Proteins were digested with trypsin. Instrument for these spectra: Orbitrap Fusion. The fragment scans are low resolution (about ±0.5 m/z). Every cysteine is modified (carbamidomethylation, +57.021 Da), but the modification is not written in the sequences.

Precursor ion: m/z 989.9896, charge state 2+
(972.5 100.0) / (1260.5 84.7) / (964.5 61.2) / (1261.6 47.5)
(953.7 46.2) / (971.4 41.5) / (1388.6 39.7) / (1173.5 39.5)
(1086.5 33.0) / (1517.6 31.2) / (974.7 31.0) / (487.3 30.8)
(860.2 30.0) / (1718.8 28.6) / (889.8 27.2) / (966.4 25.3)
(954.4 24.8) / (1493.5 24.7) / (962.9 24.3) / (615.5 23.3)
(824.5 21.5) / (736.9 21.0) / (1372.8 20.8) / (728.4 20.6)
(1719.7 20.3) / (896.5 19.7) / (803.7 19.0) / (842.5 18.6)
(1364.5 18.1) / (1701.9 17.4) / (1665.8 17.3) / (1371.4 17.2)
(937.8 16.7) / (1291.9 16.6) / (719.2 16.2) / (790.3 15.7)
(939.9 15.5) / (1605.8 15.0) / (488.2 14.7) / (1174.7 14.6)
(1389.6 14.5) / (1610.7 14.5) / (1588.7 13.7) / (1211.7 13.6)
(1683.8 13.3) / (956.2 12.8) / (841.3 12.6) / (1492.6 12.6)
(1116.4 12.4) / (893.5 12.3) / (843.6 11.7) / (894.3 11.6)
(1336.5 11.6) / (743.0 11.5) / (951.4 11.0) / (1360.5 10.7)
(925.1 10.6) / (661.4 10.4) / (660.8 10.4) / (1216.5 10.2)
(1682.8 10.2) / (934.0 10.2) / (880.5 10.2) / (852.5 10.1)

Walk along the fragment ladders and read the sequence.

The precursor sits at m/z 989.9896 with charge 2+, so the neutral mass is 1977.965 Da.

Series: y; read from: C-terminus; start: water plus a proton (19.018):
y? 487.3: +468.3 = residues not identified by this step
y? 728.4: +241.1 = a gap, perhaps K/Q + L/I
y? 842.5: +114.1 = N
y? 971.4: +128.9 = E
y? 1086.5: +115.1 = D
y? 1173.5: +87.0 = S
y? 1260.5: +87.0 = S
y? 1388.6: +128.1 = K/Q
y? 1517.6: +129.0 = E
From the end of the y ladder to the whole peptide (MH+): 461.4 = residues not identified by this step

b series from the N-terminal end, starting value H+ (1.007):
b? 719.2: +718.2 = residues not identified by this step
b? 893.5: +174.3 = possibly S + S
b? 1364.5: +471.0 = residues not identified by this step
b? 1492.6: +128.1 = K/Q
b? 1605.8: +113.2 = L/I
b? 1718.8: +113.0 = L/I
Mass difference, last b ion to MH+ minus H2O: 242.2 = a gap, perhaps E + L/I, or K/Q + N

From b 1364.5, y 728.4 and the neutral mass: 112.9 = L/I

Sequence with mass gaps: [461.4]E(K/Q)SSDENL(K/Q)LL[242.2]. L stands for leucine or isoleucine, which have the same mass.

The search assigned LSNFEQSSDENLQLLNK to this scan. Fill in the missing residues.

LSNF weighs 461.227, for the gap of 461.4.
NK weighs 242.138, for the gap of 242.2.
Peptide mass: 1977.964 Da (calculated).

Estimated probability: 0.99
Peak identities:
487.3 y4
719.2 b6
728.4 y6
842.5 y7
843.6 y7 isotope
889.8 y15++
893.5 b8
971.4 y8
1086.5 y9
1173.5 y10
1174.7 y10 isotope
1260.5 y11
1261.6 y11 isotope
1364.5 b12
1388.6 y12
1389.6 y12 isotope
1492.6 b13
1517.6 y13
1588.7 b14-NH3
1605.8 b14
1718.8 b15
1719.7 b15 isotope